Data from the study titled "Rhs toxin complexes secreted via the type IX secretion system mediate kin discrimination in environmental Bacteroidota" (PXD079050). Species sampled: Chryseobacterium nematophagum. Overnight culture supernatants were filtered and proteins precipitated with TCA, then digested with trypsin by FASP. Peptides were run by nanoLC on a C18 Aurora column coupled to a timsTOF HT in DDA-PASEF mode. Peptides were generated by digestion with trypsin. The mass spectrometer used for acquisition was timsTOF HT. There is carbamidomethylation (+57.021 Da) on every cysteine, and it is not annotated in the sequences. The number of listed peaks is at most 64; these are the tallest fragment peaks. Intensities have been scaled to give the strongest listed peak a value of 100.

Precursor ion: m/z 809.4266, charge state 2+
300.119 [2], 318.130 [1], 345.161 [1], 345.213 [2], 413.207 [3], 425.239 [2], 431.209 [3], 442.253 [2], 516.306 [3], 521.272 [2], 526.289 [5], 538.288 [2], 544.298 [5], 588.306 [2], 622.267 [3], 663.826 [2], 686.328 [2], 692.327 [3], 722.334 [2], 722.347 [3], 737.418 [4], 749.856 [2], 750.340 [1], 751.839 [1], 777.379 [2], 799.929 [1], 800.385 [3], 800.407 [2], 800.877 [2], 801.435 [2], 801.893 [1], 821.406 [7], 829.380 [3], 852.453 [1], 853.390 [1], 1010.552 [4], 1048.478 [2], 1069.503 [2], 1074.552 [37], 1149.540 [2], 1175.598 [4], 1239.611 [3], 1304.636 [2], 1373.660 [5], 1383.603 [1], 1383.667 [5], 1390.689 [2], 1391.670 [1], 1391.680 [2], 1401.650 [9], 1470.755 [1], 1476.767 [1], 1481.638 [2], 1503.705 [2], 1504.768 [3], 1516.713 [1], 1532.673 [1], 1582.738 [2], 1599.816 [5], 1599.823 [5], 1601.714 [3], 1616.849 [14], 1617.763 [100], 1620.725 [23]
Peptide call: ILSETPGVVVM[Oxidation]DDVK
Confidence: very strong
Elemental formula: C70H120N16O25S
Calculated monoisotopic mass: 1616.8331 Da
Explained intensity: 26%
Bond coverage: 7 of 14
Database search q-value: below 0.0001
Protein: Aspartate-semialdehyde dehydrogenase (asd, A0A3M7TC53)
Location: 255-269
Species: Chryseobacterium nematophagum
Measured neutral mass: 1616.839 Da
Interpreted peaks:
300.119 [2] internal-SET-18, 318.130 [1] internal-SET, 345.161 [1] ?, 345.213 [2] ?, 413.207 [3] ?, 425.239 [2] b(4)-18, 431.209 [3] ?, 442.253 [2] ?, 516.306 [3] a(5), 521.272 [2] ?, 526.289 [5] b(5)-18, 538.288 [2] ?, 544.298 [5] b(5), 588.306 [2] y(11)(2+), 622.267 [3] ?, 663.826 [2] ?, 686.328 [2] ?, 692.327 [3] ?, 722.334 [2] y(6), 722.347 [3] ?, 737.418 [4] ?, 749.856 [2] ?, 750.340 [1] ?, 751.839 [1] ?, 777.379 [2] ?, 799.929 [1] ?, 800.385 [3] ?, 800.407 [2] ?, 800.877 [2] ?, 801.435 [2] ?, 801.893 [1] ?, 821.406 [7] y(7), 829.380 [3] ?, 852.453 [1] ?, 853.390 [1] ?, 1010.552 [4] y(10)-64, 1048.478 [2] ?, 1069.503 [2] ?, 1074.552 [37] y(10), 1149.540 [2] ?, 1175.598 [4] y(11), 1239.611 [3] ?, 1304.636 [2] y(12), 1373.660 [5] y(13)-18, 1383.603 [1] ?, 1383.667 [5] ?, 1390.689 [2] ?, 1391.670 [1] y(13), 1391.680 [2] ?, 1401.650 [9] ?, 1470.755 [1] ?, 1476.767 [1] ?, 1481.638 [2] ?, 1503.705 [2] ?, 1504.768 [3] y(14), 1516.713 [1] ?, 1532.673 [1] ?, 1582.738 [2] ?, 1599.816 [5] ?, 1599.823 [5] ?, 1601.714 [3] ?, 1616.849 [14] ?, 1617.763 [100] ?, 1620.725 [23] ?